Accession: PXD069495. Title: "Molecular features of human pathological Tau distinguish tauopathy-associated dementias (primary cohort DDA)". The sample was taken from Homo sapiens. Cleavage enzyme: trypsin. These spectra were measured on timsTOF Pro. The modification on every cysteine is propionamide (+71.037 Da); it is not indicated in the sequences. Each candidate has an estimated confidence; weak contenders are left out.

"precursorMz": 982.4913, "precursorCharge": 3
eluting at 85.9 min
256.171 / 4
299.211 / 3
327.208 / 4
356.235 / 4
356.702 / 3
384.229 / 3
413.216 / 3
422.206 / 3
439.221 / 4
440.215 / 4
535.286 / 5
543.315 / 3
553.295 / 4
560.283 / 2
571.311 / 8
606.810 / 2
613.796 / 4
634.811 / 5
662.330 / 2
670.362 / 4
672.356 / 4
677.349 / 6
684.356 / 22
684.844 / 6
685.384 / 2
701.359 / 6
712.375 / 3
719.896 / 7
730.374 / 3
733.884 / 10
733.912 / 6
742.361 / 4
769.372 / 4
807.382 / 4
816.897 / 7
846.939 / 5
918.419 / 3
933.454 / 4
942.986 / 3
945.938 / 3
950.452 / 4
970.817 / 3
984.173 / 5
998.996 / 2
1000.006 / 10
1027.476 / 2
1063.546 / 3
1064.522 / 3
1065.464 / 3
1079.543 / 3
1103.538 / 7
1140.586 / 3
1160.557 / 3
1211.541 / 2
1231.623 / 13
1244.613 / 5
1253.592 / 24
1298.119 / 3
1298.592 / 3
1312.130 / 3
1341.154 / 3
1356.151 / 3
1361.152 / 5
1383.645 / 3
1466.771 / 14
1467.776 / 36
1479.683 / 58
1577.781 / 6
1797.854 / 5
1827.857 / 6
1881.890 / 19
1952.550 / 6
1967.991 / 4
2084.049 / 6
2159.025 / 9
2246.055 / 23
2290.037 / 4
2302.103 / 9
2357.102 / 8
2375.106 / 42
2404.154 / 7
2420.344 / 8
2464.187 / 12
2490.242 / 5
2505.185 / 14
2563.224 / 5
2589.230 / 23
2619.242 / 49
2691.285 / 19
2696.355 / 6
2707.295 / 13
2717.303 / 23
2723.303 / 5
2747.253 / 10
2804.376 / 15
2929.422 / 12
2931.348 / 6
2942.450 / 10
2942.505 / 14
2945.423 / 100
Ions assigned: 2945.423 [precursor], 2375.106 [y21], 2717.303 [y25], 2246.055 [b21], 2589.230 [y23], 1231.623 [y11], 2159.025 [y19], 571.311 [b6], 2357.102 [y21-H2O], 816.897 [y15++], 701.359 [y13++], 1244.613 [y22++], 553.295 [b6-H2O], 950.452 [b9], 769.372 [b8-H2O], 440.215 [b5-H2O], 1063.546 [b10], 543.315 [a6]
Ranked matches: {"EVGATIESYISYCGGLPAPEHSNNPLR": "90%"}
Modifications: only the fixed ones
Formula: C128H197N35O43S
Error: +16.8 ppm
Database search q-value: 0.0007
From protein: Alpha-aminoadipic semialdehyde synthase, mitochondrial (AASS, Q9UDR5)
Position in protein: 621-647
Order taken from the database: E1-V2, G3-A4, E7-S8, S11-Y12, C13-G14, G15-L16, P17-H21, S22-R27
Likely also present: AALAGGTTM(ox)IIDHVVPEPESSLTEAYEK, charge 3, m/z 982.49; its peaks: 439.221 [y3], 1253.592 [y11], 1466.771 [b15], 1479.683 [y13], 2404.154 [y21], 2619.242 [y24]